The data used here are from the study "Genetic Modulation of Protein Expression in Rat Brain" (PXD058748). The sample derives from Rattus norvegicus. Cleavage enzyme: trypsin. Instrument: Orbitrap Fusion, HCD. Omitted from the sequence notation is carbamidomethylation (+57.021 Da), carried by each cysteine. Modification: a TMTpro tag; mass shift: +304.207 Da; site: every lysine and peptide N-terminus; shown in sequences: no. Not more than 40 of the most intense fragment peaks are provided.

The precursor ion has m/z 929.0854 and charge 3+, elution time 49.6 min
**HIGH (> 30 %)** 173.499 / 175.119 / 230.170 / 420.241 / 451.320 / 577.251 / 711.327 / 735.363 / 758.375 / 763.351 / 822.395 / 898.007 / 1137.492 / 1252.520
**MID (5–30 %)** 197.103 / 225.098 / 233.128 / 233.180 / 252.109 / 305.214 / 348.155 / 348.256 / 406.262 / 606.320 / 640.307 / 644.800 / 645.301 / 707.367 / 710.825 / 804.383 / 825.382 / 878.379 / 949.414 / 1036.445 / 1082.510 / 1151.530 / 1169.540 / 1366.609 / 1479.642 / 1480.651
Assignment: DWESPYSHNLDTSADSVGNACR (confidence 99%)
Explained intensity: 69%
Bond coverage: 16 of 21
Organism: Rattus norvegicus
Observed mass: 2784.234 Da
Residues whose order the peaks leave open: P5-Y6, S16-V17, G18-C21
Labelled peaks:
175.119 y1+
577.251 y5+
763.351 y7+
878.379 y8+
949.414 y9+
1036.445 y10+
1137.492 y11+
1252.520 y12+
1479.642 y14+
420.241 b1+
606.320 b2+
735.363 b3+
822.395 b4+
1082.510 b6+
1169.540 b7+
710.825 b9++
804.383 b4-H2O+
1151.530 b7-H2O+
644.800 b8-H2O++
707.367 a3+
197.103 internal-SH-CO
225.098 internal-SH
252.109 internal-HN
348.155 internal-SPY
305.214 whole tag
645.301 b8-H2O++ M+1
1480.651 y14+ M+1